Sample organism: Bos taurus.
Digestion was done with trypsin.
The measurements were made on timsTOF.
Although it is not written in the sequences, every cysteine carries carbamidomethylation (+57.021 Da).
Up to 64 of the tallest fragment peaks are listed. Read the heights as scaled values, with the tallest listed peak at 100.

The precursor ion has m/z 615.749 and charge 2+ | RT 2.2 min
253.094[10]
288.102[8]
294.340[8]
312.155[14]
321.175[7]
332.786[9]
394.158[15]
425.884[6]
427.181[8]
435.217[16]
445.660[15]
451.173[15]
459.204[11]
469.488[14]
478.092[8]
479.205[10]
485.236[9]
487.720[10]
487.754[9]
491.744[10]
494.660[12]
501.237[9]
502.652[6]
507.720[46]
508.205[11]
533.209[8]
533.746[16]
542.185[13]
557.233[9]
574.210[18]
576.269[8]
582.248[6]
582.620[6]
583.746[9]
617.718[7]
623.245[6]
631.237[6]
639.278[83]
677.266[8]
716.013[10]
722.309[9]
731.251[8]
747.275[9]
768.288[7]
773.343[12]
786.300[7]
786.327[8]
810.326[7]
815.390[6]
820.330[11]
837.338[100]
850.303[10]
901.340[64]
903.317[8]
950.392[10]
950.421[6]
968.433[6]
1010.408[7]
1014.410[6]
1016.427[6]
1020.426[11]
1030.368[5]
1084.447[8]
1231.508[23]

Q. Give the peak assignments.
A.
m/z 321.175: y3 +SSK
m/z 435.217: y4 +N
m/z 582.248: y5 +M[Oxidation]
m/z 639.278: y6 +G
m/z 786.300: y7 +M[Oxidation]
m/z 901.340: y8 +D
m/z 451.173: y8^2
m/z 1014.410: y9 +I
m/z 507.720: y9^2
m/z 722.309: y7-CH4SO
m/z 768.288: y7-H2O
m/z 837.338: y8-CH4SO
m/z 950.421: y9-CH4SO
m/z 1084.447: y10-NH3
m/z 312.155: b3-H2O
m/z 427.181: b4-H2O
m/z 574.210: b5-H2O
m/z 631.237: b6-H2O

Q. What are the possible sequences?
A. ESIDM[Oxidation]GM[Oxidation]NSSK
ID confidence: 99%